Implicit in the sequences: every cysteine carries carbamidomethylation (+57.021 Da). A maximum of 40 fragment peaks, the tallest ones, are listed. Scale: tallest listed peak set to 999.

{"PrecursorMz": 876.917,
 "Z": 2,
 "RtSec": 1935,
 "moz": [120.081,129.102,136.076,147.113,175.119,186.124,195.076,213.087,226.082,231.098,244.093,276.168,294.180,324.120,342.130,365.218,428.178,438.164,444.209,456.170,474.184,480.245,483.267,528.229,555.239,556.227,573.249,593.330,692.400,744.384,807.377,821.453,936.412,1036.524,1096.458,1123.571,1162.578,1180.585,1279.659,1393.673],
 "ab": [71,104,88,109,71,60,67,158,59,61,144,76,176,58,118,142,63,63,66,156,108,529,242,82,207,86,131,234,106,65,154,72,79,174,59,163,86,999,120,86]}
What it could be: {"ETENVGSSQEVIN[Deamidated]AFK": 0.99}
PTMs: deamidation on N13
Explained intensity: 78%
Protein: Spectrin alpha chain, non-erythrocytic 1 (Sptan1, A0A2B4S4N9)
Position in protein: 2441-2456
Peak annotations:
  147.113 y1
  294.180 y2
  365.218 y3
  480.245 y4
  593.330 y5
  692.400 y6
  821.453 y7
  1036.524 y9
  1123.571 y10
  1180.585 y11
  1279.659 y12
  1393.673 y13
  231.098 b2
  474.184 b4
  573.249 b5
  129.102 y1-18
  1162.578 y11-18
  213.087 b2-18
  342.130 b3-18
  456.170 b4-18
  555.239 b5-18
  556.227 b5-17
  226.082 int EN-18
  244.093 int EN
  444.209 int TENV
  120.081 imm F

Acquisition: Enzyme: trypsin. The spectra were recorded with HCD fragmentation.